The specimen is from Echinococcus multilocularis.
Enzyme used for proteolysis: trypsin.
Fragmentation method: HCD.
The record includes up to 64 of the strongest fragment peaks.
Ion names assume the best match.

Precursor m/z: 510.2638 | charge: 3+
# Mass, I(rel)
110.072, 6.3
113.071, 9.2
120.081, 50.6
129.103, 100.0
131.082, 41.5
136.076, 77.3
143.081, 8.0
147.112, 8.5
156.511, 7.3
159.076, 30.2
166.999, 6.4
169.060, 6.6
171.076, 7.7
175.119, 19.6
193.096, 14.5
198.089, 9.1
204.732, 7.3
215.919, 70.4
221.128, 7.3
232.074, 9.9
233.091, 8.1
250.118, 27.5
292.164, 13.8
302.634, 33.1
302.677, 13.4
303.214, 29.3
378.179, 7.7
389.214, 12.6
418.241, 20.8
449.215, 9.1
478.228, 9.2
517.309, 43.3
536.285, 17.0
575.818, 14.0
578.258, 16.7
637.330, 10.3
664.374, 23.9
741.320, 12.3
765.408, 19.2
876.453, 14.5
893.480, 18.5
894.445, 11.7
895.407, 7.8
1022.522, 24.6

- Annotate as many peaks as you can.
  120.081 imm F, 129.103 y1-H2O, 131.082 a2, 136.076 imm Y, 147.112 y1, 159.076 b2, 198.089 b3-H2O, 292.164 int. YK, 303.214 y2, 418.241 y3, 478.228 int. GYKE, 517.309 y4, 575.818 y9^2, 664.374 y5, 876.453 y7-NH3, 893.480 y7, 1022.522 y8

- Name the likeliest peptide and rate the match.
  ASGYKEQTFVDRK (confidence 99%)
Probable co-eluting peptide: NYYEAC[Carbamidomethyl]AK/2 at m/z 509.72, with 378.179 y3, 449.215 y4, 578.258 y5, 741.320 y6